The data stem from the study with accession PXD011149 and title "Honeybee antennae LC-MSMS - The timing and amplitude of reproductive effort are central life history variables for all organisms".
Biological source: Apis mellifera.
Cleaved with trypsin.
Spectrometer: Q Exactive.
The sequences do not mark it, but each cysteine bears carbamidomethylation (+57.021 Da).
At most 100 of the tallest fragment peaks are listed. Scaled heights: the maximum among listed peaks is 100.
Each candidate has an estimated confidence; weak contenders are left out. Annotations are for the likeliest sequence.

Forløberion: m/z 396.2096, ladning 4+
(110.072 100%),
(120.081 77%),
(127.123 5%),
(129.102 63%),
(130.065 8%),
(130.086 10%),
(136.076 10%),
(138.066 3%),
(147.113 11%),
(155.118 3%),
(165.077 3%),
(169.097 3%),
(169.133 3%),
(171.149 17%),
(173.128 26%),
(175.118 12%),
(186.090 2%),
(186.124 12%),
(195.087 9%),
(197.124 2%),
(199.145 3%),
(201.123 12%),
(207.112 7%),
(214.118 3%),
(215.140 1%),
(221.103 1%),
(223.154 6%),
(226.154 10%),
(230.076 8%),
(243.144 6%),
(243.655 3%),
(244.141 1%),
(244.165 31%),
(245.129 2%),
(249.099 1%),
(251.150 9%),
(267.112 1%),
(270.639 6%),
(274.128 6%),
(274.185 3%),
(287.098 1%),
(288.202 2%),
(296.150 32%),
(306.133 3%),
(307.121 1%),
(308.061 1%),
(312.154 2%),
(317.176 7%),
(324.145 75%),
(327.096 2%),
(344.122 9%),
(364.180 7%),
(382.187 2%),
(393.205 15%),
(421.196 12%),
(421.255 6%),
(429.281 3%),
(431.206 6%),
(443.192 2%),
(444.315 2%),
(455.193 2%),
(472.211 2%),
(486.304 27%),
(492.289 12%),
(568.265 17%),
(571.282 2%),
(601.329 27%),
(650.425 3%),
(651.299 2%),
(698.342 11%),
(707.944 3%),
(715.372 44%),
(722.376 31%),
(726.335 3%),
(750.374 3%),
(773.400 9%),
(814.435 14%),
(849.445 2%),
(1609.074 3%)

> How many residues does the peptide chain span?
14 residues.

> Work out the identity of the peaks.
147.113 y1 +K; 244.165 y2 +P; 429.281 y4 +GK; 486.304 y5 +G; 243.655 y5++; 601.329 y6 +D; 715.372 y7 +N; 814.435 y8 +V; 324.145 b2 +HW; 421.196 b3 +P; 568.265 b4 +F; 129.102 y1-H2O; 130.086 y1-NH3; 226.154 y2-H2O; 698.342 y7-NH3; 306.133 b2-H2O; 651.299 b5-H2O; 750.374 b6-H2O; 849.445 b7-H2O; 296.150 a2; 393.205 a3; 171.149 int(VV-CO); 173.128 int(TV-CO); 186.124 int(GK); 199.145 int(VV); 201.123 int(TV); 214.118 int(VN); 230.076 int(ND); 243.144 int(GGK); 245.129 int(PF); 287.098 int(NDG); 344.122 int(NDGG); 431.206 int(WPF); 110.072 immonium H; 120.081 immonium F

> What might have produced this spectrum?
  HWPFTVVNDGGKPK (99%)
Apparently also in the isolation window: HLMYQHGSHAFVR (4+, m/z 396.45): 175.118 y1; 251.150 b2; 274.185 y2; 382.187 b3; 421.255 y3; 492.289 y4; 773.400 y7